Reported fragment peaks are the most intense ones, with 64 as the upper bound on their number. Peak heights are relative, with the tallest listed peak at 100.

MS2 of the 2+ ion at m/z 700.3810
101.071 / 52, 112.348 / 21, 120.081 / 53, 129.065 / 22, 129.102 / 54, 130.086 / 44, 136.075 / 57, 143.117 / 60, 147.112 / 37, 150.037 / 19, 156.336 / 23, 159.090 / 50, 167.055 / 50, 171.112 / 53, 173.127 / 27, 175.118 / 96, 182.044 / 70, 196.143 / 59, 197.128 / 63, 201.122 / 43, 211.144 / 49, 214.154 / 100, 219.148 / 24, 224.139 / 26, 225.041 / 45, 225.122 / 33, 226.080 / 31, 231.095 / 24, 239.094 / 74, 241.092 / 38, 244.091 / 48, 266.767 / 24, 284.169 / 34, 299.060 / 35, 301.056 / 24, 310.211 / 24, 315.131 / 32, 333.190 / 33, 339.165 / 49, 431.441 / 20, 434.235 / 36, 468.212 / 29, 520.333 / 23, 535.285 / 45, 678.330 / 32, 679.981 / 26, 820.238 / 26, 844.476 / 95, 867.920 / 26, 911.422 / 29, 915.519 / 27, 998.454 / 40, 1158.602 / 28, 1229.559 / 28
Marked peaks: 147.112 y1 +K, 333.190 y2 +W, 434.235 y3 +T, 535.285 y4 +T, 844.476 y7 +PLV, 915.519 y8 +A, 1158.602 y10 +NE, 129.102 y1-H2O, 130.086 y1-NH3, 224.139 b2-H2O, 225.122 b2-NH3, 339.165 b3-NH3, 101.071 a1, 214.154 a2, 310.211 int(PLV), 159.090 Imm-W
Suggested sequence: QLNEAPLVTTWK, 0.99
Formula: C64H102N16O19; Precursor error: -2.3 ppm; Intensity explained: 33%; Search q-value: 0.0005; Residues whose order the peaks leave open: Q1-L2, N3-E4, P6-V8

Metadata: The sample is from Nitrospira moscoviensis. Experimental condition: run type: fraction series; strain: M-1; genome: NZ_CP011801.1; material: cells; medium: NOB mineral salts medium with nitrite; setting: membrane bioreactor, steady state; extract: soluble protein fraction, high pH reversed-phase fractionated; fraction: high pH fraction 5. Protease for the digest: trypsin. For these measurements the instrument was Q Exactive.